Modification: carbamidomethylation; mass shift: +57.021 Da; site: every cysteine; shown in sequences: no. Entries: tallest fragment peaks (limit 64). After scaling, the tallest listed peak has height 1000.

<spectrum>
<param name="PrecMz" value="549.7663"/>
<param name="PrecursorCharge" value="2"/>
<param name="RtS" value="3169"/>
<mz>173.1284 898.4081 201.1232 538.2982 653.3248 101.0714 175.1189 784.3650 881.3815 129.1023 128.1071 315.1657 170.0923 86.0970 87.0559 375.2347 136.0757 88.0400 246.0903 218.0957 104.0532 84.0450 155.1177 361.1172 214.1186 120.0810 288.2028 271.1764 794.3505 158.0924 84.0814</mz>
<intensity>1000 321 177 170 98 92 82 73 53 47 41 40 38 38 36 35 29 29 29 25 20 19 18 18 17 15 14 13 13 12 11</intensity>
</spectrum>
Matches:
* TVNMDYSLR | very high
PTMs: none
Theoretical neutral mass: 1097.5175 Da
Mass error: +0.5 ppm
Backbone bonds with an ion: 7 of 8
Order not fixed by the main ion series: T1-V2
Ion assignments: 175.1189: y1, 288.2028: y2, 375.2347: y3, 538.2982: y4, 653.3248: y5, 784.3650: y6, 898.4081: y7, 201.1232: b2, 315.1657: b3, 158.0924: y1-NH3, 271.1764: y2-NH3, 881.3815: y7-NH3, 173.1284: a2, 214.1186: internal-VN, 218.0957: internal-NM-CO, 246.0903: internal-NM, 361.1172: internal-NMD, 86.0970: immonium L/I, 87.0559: immonium N, 88.0400: immonium D, 104.0532: immonium M, 136.0757: immonium Y

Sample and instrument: The digesting enzyme was trypsin. For these measurements the instrument was Q Exactive.